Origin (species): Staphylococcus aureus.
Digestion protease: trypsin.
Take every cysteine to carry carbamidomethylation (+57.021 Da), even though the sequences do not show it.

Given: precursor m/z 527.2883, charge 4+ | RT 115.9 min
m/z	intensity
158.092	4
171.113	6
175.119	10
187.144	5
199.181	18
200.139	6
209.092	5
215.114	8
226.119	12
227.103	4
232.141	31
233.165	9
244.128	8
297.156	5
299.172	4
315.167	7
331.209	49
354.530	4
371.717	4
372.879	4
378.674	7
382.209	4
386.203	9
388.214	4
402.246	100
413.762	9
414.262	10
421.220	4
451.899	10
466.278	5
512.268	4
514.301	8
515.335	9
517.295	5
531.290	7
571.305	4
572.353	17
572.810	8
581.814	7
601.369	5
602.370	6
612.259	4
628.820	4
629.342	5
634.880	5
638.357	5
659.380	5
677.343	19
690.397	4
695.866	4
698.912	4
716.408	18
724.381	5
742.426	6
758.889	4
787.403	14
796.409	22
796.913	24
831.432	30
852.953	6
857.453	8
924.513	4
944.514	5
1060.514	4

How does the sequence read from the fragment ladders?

The precursor's neutral mass is 2105.124 Da, given m/z 527.2883 and charge 4+.

Stepping through the y ions from the C-terminus, beginning from water plus a proton (19.018):
y1 175.119: +156.101 = R
y2 232.141: +57.022 = G
y3 331.209: +99.068 = V
y4 402.246: +71.037 = A
y5 515.335: +113.089 = L/I
y6 572.353: +57.018 = G
y7 659.380: +87.027 = S
y8 716.408: +57.028 = G
y9 831.432: +115.024 = tentatively D
y10 944.514: +113.082 = L/I
MH+ exceeds the last y ion by 1161.62, corresponding to an unread stretch

b series, N-terminal residue first, counted from a proton (1.007):
b2 244.128: +243.121 = possibly D + K, or G + W, or R + S
b3 315.167: +71.039 = A
b4 386.203: +71.036 = A
b5 514.301: +128.098 = K
b ion 924.513: +410.212 = an unread stretch

Across the two ladders, b 924.513 to the complement of y 944.514: 238.11 = possibly H + T

Putting the steps together: {243.121}AAK{410.212}{238.11}L{115.024}GSGLAVGR. This is not a full sequence. L = Leu or Ile.

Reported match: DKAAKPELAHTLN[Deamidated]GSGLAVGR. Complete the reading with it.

243.121 Da is DK, whose residues add up to 243.122.
410.212 Da is PELA, whose residues add up to 410.217.
238.11 Da is HT, whose residues add up to 238.107.
115.024 Da is N[Deamidated], whose residues add up to 115.027.
The whole peptide comes to 2105.123 Da, against 2105.124 measured.

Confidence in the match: confident
Assigned peaks:
158.092 y1-NH3
171.113 int GL
175.119 y1
200.139 int KA
215.114 y2-NH3
226.119 b2-H2O
227.103 b2-NH3
232.141 y2
244.128 b2
297.156 b3-H2O
315.167 b3
331.209 y3
354.530 b10 3+
386.203 b4
388.214 b11 3+
402.246 y4
512.268 b15 3+
514.301 b5
515.335 y5
531.290 b10 2+
572.353 y6
572.810 b11-H2O 2+
581.814 b11 2+
638.357 b12 2+
659.380 y7
695.866 b13 2+
716.408 y8
724.381 b14 2+
758.889 b15-H2O 2+
787.403 b16-H2O 2+
796.409 b16 2+
796.913 y16 2+
831.432 y9
852.953 b17 2+
924.513 b9
944.514 y10